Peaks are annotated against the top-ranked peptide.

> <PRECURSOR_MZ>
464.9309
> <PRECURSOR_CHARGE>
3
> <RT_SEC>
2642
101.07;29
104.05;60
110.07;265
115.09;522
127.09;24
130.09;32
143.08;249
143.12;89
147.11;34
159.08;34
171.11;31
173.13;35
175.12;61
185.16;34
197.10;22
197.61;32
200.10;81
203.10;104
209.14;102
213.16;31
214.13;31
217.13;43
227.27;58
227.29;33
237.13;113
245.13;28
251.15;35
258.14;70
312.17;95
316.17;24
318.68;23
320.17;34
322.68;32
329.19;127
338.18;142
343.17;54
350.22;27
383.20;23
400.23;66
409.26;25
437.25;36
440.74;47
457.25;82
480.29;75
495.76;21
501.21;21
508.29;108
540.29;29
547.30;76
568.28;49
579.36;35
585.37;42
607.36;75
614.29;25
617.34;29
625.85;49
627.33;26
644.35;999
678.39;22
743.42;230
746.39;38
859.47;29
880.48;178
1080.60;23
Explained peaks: {"110.07": "immonium H", "115.09": "a2", "143.08": "b2", "143.12": "internal-GL-CO", "171.11": "internal-GL", "175.12": "y1", "200.10": "b3", "209.14": "internal-HV-CO", "214.13": "y2-H2O", "217.13": "internal-PF-CO", "237.13": "internal-HV", "245.13": "internal-PF", "251.15": "internal-IH", "258.14": "internal-GLS", "312.17": "y3-NH3", "316.17": "internal-PFA", "320.17": "internal-SIH-H2O", "322.68": "y6^2", "329.19": "y3", "338.18": "internal-SIH", "350.22": "internal-IHV", "383.20": "y4-NH3", "400.23": "y4", "437.25": "internal-SIHV", "440.74": "y8^2", "547.30": "y5", "617.34": "y12-NH3^2", "625.85": "y12^2", "627.33": "y6-NH3", "644.35": "y6", "743.42": "y7", "880.48": "y8", "1080.60": "y10"}
Shortlist:
- AAGLSIHVPFAPGR: 99%
Mods: none
Chemical formula: C64H101N19O16
Mass error: +2.5 ppm
Backbone bonds with an ion: 10 of 13
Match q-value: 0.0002

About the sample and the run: The protease used was trypsin. Peptides were fragmented with HCD.